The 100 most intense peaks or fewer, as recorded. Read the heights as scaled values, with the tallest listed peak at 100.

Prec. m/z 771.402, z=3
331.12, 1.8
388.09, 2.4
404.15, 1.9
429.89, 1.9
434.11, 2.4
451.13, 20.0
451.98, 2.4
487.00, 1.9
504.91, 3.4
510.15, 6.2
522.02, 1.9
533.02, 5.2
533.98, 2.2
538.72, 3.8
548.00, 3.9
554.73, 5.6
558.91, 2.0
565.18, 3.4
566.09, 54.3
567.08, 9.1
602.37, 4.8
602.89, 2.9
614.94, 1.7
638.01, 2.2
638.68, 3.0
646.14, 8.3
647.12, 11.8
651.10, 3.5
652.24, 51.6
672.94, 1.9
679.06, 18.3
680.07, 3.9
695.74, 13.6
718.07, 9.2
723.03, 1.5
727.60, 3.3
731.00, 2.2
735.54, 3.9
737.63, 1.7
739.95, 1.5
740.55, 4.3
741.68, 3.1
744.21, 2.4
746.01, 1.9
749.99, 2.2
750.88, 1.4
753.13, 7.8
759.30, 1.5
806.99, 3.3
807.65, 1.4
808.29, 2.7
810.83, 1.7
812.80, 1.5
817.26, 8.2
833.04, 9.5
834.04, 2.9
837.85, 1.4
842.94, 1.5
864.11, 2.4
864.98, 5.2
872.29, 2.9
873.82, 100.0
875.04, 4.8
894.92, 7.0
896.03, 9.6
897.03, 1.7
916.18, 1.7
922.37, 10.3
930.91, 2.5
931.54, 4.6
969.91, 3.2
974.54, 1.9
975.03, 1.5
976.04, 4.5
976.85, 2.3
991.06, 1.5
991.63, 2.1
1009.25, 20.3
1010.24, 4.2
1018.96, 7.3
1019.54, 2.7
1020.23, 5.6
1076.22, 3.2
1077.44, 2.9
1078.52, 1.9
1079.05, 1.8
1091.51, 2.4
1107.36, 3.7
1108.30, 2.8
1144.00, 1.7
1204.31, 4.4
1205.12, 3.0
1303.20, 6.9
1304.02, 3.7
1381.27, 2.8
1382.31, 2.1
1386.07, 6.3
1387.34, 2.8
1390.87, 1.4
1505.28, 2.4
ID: [TMTpro]-NADIDWGQVSDQLDK[TMTpro], very high, 99%
Elemental formula: C88[13C]14H160N22[15N]4O34; Calculated monoisotopic mass: 2311.1941 Da; Share of listed intensity explained: 61%; Measured neutral mass: 2311.184 Da; Stretches of unproven order: N1-I4
Fragment annotation: y1 +K[TMTpro] (451.13), y2 +D (566.09), y3 +L (679.06), y6 +SDQ (1009.25), y7^2+ +V (554.73), y9^2+ +GQ (647.12), b4 (718.07), b5 +D (833.04), b7 +WG (1076.22), b8 +Q (1204.31), b9^2+ +V (652.24), b10^2+ +S (695.74), b11^2+ +D (753.13), b12^2+ +Q (817.26), b13^2+ +L (873.82), y5 or b14-H2O^2+ (922.37), y1 isotope (451.98), y2 isotope (567.08), y3 isotope (680.07), b5 isotope (834.04), y6 isotope (1010.24), b8 isotope (1205.12)

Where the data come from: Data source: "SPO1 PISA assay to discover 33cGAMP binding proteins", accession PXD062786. Sampled organism(s): Bacillus phage SPO1. The study asks which proteins in Bacillus phage SPO1-infected cell lysate bind the bacterial immune signal 3′3′-cGAMP, as part of discovering the anti-CBASS protein Acb4. Lysates were incubated with buffer, 3′3′-cGAMP or 3′3′-cGG, heated across a temperature gradient, and the soluble proteins were compared by TMT-multiplexed proteome integral solubility alteration (PISA) proteomics. Sample conditions: material: phage-infected cell lysate; extract: soluble protein after heat treatment (PISA); multiplexed conditions: buffer control, 3′3′-cGAMP 200 µM, 3′3′-cGG 200 µM; heat gradient 48–58 °C. Peptides were generated by digestion with trypsin. The measurements used Orbitrap Eclipse as the mass spectrometer and CID for fragmentation. Low-resolution MS/MS; allow 0.5 m/z on fragment masses.